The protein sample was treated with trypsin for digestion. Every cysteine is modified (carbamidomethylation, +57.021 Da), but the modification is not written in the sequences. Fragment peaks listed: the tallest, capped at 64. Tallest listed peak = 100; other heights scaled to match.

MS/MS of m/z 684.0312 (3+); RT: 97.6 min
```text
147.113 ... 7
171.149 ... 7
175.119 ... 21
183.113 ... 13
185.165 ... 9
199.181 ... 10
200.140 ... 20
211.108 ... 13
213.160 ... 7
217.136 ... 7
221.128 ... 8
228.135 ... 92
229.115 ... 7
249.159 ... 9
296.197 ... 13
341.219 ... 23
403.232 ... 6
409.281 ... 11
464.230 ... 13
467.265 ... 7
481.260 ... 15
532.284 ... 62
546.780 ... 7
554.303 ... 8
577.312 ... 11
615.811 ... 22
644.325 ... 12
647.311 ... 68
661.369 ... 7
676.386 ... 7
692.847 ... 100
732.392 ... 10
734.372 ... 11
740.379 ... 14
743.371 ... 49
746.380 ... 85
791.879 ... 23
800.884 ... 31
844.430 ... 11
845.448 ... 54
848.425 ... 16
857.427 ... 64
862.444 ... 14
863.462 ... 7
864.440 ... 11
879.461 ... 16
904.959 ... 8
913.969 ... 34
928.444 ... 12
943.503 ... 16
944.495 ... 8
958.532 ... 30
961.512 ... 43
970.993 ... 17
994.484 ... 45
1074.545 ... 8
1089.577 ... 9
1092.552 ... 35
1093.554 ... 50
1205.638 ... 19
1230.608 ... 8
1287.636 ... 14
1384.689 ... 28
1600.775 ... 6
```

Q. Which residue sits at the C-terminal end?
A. Arginine, i.e. R.

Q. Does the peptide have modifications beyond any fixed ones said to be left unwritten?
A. No reportable modification.

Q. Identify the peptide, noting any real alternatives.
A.
#1 EAPLHISNVMLVVDGQATR 0.99

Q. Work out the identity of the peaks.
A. 746.380 y7, 647.311 y6, 532.284 y5, 845.448 y8, 961.512 b9, 1092.552 b10, 958.532 y9, 175.119 y1, 1205.638 b11, 943.503 b9-H2O, 481.260 b9(2+), 862.444 b8, 844.430 b8-H2O, 1089.577 y10, 1074.545 b10-H2O, 944.495 b9-NH3, 661.369 b6, 546.780 b10(2+)

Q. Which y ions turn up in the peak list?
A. y1, y5, y6, y7, y8, y9 and y10.